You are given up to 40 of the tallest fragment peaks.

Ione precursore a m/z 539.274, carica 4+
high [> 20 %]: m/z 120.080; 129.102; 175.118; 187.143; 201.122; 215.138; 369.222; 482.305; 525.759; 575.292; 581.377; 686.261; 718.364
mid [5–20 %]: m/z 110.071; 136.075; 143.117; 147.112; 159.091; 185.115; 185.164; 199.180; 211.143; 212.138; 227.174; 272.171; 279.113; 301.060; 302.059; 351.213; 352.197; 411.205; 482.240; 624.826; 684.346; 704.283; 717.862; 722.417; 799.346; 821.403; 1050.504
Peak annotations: y1 +R = 175.118, y2 +P = 272.171, y3 +P = 369.222, y3++ = 185.115, y4 +L = 482.305, y5 +V = 581.377, b2 +TI = 215.138, y3-H2O = 351.213, y3-NH3 = 352.197, a2 = 187.143, int. LP = 211.143, imm H = 110.071
Match: TIGVMTMVHGDNM(ox)GLVLPPR
Assignment confidence: very weak
Runners-up: TIGVM(ox)TMVHGDNMGLVLPPR, very weak; TIGVMTM(ox)VHGDNMGLVLPPR, very weak
Positional isomers that this scan does not fully resolve.
Taxon: Homo sapiens; Neutral mass: 2153.067 Da

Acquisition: Species of origin: Homo sapiens. Proteolytic enzyme: trypsin. Fragmentation method: HCD.